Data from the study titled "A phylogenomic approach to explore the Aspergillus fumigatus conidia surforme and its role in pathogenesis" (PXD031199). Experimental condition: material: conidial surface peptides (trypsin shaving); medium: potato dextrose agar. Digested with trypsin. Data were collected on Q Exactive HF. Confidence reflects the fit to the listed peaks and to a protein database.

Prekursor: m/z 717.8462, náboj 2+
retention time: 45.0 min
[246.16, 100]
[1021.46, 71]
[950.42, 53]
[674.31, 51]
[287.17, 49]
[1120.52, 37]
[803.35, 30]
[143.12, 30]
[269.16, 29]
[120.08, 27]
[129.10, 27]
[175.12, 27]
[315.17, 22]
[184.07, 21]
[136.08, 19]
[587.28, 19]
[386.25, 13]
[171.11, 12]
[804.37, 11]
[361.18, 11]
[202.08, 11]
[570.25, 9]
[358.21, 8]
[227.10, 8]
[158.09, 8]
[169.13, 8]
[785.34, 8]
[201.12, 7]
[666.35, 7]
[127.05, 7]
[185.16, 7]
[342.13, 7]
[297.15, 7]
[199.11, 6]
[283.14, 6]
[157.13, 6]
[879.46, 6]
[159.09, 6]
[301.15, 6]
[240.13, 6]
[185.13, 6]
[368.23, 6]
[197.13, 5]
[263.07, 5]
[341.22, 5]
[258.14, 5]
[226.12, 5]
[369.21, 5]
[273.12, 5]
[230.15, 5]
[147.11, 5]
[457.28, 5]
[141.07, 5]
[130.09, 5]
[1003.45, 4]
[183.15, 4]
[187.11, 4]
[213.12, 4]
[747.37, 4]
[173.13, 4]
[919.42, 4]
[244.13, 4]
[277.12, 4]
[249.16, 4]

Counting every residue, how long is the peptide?
The peptide is 14 residues long.

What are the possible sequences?
GSGIVAFESPEDAR (99%)

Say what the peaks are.
y2 246.16, y9 1021.46, y8 950.42, y6 674.31, a4 287.17, y10 1120.52, y7 803.35, internal GI-CO 143.12, imm F 120.08, y1 175.12, b4 315.17, b3-H2O 184.07, y5 587.28, internal GI 171.11, y3 361.18, b3 202.08, y5-NH3 570.25, internal PE 227.10, y1-NH3 158.09, y7-H2O 785.34, b2-H2O 127.05, internal PED 342.13, b4-H2O 297.15, internal PE-CO 199.11, internal SGI-H2O 240.13, internal GIVA 341.22, internal SGI 258.14, y9-H2O 1003.45, internal FE 277.12

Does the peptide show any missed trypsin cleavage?
Count: 0.

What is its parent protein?
RRM domain-containing protein (AnigIFM63604_010546, A0A9W6E5E3, Aspergillus niger), residues 285 to 298; the same sequence is also encoded elsewhere (other genes: 8).

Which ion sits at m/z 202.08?
The peak at m/z 202.08 is the ion b3, which here means the first 3 residues (GSG), charge 1+.